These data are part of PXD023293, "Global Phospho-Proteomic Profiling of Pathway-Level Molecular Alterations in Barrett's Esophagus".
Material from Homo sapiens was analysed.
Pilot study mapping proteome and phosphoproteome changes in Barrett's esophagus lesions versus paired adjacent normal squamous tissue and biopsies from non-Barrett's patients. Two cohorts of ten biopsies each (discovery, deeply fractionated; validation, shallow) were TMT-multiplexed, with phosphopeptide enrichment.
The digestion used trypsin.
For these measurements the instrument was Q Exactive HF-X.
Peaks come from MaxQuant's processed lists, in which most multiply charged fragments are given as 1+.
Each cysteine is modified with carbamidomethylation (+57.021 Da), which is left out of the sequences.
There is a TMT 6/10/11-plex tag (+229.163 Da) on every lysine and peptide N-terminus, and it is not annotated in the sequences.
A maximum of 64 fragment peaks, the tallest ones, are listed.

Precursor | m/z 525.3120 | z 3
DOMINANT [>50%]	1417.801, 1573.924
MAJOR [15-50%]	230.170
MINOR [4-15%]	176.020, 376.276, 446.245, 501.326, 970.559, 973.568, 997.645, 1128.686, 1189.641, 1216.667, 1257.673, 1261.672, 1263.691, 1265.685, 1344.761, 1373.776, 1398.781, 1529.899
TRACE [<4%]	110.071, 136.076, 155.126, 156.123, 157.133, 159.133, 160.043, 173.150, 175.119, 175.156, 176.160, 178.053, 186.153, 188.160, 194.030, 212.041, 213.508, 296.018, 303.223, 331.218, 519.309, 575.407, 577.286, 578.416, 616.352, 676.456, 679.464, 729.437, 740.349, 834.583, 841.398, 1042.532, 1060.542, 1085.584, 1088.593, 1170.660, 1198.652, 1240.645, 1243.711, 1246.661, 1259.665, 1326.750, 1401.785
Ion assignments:
y1 376.276
y3 834.583
y4 997.645
y5 1128.686
y6 1243.711
b1 331.218
b2 446.245
b3 577.286
b4 740.349
b5 841.398
b6 1198.652
a1 303.223
a6 1170.660
parent-18^3 519.309
parent 1573.924
Y immonium 136.076
cleaved tag 230.170
Call: TDMYTKK
Posterior probability: 0.99
Alternative assignments: -
Molecular formula: C62[13C]12H123N12[15N]3O19S | Calculated mass: 1572.9154 Da | Source protein: SWI/SNF complex subunit SMARCC2 (SMARCC2, Q8TAQ2) | Position in protein: 579-585 | Taxon: Homo sapiens | Measured neutral mass: 1572.914 Da